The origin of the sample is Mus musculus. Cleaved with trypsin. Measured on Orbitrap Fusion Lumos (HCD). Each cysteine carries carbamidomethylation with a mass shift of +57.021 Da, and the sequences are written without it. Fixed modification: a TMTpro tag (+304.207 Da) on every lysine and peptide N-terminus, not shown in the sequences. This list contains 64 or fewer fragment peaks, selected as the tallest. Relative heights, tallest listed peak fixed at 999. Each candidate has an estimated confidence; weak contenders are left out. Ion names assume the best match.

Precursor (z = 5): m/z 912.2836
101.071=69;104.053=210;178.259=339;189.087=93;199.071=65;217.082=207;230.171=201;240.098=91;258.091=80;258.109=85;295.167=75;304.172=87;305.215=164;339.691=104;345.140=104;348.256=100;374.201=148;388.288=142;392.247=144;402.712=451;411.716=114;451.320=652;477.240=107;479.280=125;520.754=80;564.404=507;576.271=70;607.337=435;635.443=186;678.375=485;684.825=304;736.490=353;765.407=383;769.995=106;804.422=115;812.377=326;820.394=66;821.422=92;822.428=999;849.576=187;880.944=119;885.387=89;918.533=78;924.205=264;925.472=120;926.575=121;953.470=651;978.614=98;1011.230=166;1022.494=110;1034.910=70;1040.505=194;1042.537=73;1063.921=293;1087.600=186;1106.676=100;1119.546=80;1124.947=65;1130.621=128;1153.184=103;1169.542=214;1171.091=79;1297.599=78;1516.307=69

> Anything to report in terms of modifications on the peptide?
None to report.

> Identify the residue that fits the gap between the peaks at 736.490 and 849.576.
Taking the difference yields 113.086, in agreement with leucine or isoleucine (L/I), residue mass 113.084.

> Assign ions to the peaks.
451.320 (y1 +K) | 564.404 (y2 +L) | 635.443 (y3 +A) | 736.490 (y4 +T) | 849.576 (y5 +L) | 978.614 (y6 +E) | 1106.676 (y7 +Q) | 769.995 (y8^2 +K) | 926.575 (y11^2 +AEL) | 1153.184 (y15^2) | 924.205 (y19^3) | 1011.230 (y21^3 +TC) | 1034.910 (y22^3 +A) | 1063.921 (y23^3 +S) | 1087.600 (y24^3 +A) | 392.247 (b1 +S) | 479.280 (b2 +S) | 607.337 (b3 +Q) | 678.375 (b4 +A) | 765.407 (b5 +S) | 822.428 (b6 +G) | 953.470 (b7 +M) | 1040.505 (b8 +S) | 1169.542 (b9 +E) | 1297.599 (b10 +Q) | 804.422 (b6-H2O) | 1022.494 (b8-H2O) | 925.472 (a7) | 189.087 (int SE-CO) | 199.071 (int SE-H2O) | 217.082 (int SE) | 240.098 (int EQ-H2O) | 258.091 (int CP) | 258.109 (int EQ) | 345.140 (int SEQ) | 101.071 (imm. Q) | 104.053 (imm. M) | 305.215 (cleaved tag)

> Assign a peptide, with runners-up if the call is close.
SSQASGMSEQASATCPPRDPEQVAELKQELTALK
Posterior probability: 99%

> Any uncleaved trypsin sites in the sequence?
The missed-cleavage count is 2, with no cut after R18 and K27.

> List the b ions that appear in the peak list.
b1, b2, b3, b4, b5, b6, b7, b8, b9 and b10.

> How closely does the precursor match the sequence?
theoretical_mz=912.2807; error=+3.2 ppm.